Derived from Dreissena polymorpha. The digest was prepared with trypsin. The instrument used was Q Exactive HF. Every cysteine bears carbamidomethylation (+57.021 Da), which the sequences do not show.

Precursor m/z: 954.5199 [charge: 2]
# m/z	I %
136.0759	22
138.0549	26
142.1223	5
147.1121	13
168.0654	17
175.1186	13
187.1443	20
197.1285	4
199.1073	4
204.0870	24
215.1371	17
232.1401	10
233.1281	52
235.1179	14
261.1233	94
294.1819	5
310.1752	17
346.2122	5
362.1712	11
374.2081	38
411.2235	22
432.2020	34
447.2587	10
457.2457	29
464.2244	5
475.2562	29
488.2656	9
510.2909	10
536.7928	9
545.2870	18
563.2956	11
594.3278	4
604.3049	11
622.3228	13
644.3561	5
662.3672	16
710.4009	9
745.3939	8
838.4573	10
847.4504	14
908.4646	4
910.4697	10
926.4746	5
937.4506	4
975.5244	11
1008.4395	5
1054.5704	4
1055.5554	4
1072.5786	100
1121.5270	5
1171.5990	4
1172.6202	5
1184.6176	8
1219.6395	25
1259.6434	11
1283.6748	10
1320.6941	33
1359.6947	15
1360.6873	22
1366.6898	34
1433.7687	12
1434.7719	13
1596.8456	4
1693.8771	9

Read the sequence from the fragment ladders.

Charge 2+ and m/z 954.5199 put the neutral mass of the precursor at 1907.025 Da.

y ladder from the C-terminus, baseline water + proton = 19.018:
y1 147.1121: +128.0943 = K
y2 310.1752: +163.0631 = Y
y3 411.2235: +101.0483 = T
y4 510.2909: +99.0674 = V
y6 710.4009: +200.1100 = maybe L/I + S, or T + V; order not shown
y7 838.4573: +128.0564 = Q
y8 975.5244: +137.0671 = H
y9 1072.5786: +97.0542 = P
y10 1219.6395: +147.0609 = F
y11 1320.6941: +101.0546 = T
y12 1433.7687: +113.0746 = L/I
y13 1596.8456: +163.0769 = Y
The last y ion falls 311.19 short of MH+, which corresponds to a stretch that the mass alone does not identify

b series, read from the N-terminus, starting from a proton (1.007):
b2 215.1371: +214.1298 = maybe L/I + T; order not shown
b4 475.2562: +260.1191 = maybe L/I + M(+15.99), or P + Y; order not shown

Joining the ladders at b 215.1371 and y 1596.8456: 97.06 = P

What the steps support is [214.1298]PYLTFPHQ[200.1100]VTYK; they leave the rest open. Any L could be I.

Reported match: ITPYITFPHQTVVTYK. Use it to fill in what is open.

- IT: calculated 214.132, observed 214.1298
- TV: calculated 200.116, observed 200.1100
The peptide's calculated mass is 1907.019 Da.

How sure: high
Fragment ions: 147.11 -> y1; 310.18 -> y2; 411.22 -> y3; 510.29 -> y4; 710.40 -> y6; 838.46 -> y7; 975.52 -> y8; 488.27 -> y8++; 1072.58 -> y9; 536.79 -> y9++; 1219.64 -> y10; 1320.69 -> y11; 1433.77 -> y12; 1596.85 -> y13; 1693.88 -> y14; 847.45 -> y14++; 215.14 -> b2; 475.26 -> b4; 1054.57 -> y9-H2O; 1055.56 -> y9-NH3; 197.13 -> b2-H2O; 294.18 -> b3-H2O; 457.25 -> b4-H2O; 187.14 -> a2; 447.26 -> a4; 199.11 -> internal TP; 233.13 -> internal PY-CO; 235.12 -> internal PH; 261.12 -> internal PY; 362.17 -> internal TPY; 374.21 -> internal PYI; 464.22 -> internal PHQT; 563.30 -> internal PHQTV; 622.32 -> internal PYITF; 136.08 -> Y immonium; 1434.77 -> y12 isotope